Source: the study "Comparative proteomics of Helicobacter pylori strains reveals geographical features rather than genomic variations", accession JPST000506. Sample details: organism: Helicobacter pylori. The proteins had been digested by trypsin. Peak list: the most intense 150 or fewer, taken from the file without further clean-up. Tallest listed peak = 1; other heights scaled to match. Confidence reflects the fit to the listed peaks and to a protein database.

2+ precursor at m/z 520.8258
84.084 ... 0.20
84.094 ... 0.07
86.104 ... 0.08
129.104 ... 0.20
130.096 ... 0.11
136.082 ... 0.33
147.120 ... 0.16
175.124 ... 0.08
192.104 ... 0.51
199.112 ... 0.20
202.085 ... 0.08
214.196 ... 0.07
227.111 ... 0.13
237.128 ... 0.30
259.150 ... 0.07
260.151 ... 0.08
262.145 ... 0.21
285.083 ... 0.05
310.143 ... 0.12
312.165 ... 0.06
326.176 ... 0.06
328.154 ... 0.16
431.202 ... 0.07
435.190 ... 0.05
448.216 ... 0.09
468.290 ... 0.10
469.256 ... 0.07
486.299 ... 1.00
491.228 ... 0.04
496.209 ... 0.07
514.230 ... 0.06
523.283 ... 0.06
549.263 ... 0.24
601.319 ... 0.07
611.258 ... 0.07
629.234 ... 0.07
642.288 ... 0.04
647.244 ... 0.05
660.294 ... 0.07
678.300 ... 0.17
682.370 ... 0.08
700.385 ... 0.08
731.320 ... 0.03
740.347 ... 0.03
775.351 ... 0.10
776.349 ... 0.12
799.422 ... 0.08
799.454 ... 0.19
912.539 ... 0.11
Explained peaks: 468.290: y4-H2O, 486.299: y4, 601.319: y5, 682.370: y6-H2O, 700.385: y6, 799.454: y7, 912.539: y8
Match: KIVVDPITR
Posterior probability: 0.99
Molecular formula: C47H85N13O13
Calculated mass: 1039.6390 Da
Precursor mass error: -1.9 ppm
Bonds covered: 5 of 8
Order not shown by the fragments: P6-R9